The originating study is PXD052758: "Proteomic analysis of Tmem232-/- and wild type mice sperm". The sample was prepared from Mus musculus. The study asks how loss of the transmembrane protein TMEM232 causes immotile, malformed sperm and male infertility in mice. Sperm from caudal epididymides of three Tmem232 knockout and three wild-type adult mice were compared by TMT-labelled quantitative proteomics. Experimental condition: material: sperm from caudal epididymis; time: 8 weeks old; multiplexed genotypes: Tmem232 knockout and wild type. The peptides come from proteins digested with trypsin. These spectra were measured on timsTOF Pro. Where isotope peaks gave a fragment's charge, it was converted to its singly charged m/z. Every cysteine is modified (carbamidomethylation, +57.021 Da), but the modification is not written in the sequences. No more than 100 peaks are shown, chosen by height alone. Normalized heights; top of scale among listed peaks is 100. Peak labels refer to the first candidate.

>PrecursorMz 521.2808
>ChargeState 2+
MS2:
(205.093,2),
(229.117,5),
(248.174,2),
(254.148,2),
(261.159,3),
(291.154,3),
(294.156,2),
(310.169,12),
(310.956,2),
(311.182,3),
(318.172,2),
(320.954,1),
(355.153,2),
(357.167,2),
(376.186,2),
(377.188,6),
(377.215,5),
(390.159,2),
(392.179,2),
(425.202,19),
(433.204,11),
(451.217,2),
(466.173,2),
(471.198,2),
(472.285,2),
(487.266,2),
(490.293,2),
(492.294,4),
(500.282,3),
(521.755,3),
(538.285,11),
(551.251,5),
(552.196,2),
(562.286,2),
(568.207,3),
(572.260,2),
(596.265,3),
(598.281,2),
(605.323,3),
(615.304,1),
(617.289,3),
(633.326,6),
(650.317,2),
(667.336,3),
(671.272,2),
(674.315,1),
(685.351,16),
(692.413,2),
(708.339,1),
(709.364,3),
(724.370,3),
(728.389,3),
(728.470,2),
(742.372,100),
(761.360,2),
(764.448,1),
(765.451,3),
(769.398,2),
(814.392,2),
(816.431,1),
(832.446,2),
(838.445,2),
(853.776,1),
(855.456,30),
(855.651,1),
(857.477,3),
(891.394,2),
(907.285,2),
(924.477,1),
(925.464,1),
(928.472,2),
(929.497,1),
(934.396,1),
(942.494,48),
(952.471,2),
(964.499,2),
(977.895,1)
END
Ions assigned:
mz,ion
425.202,y_3
538.285,y_4
685.351,y_5
742.372,y_6
855.456,y_7
942.494,y_8
667.336,y_5-H2O
724.370,y_6-H2O
924.477,y_8-H2O
925.464,y_8-NH3
229.117,int LD
261.159,int FL
376.186,int FLD
392.179,int LDY
433.204,int GFLD
Likeliest peptide: VSIGFLDYK (confident)
Calculated mass: 1040.5542 Da
Precursor mass error: -6.9 ppm
Explained intensity: 63%
Backbone bonds with an ion: 6 of 8
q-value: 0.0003
From protein: Beta-galactosidase-1-like protein 2 (Glb1l2, Q3UPY5)
Organism: Mus musculus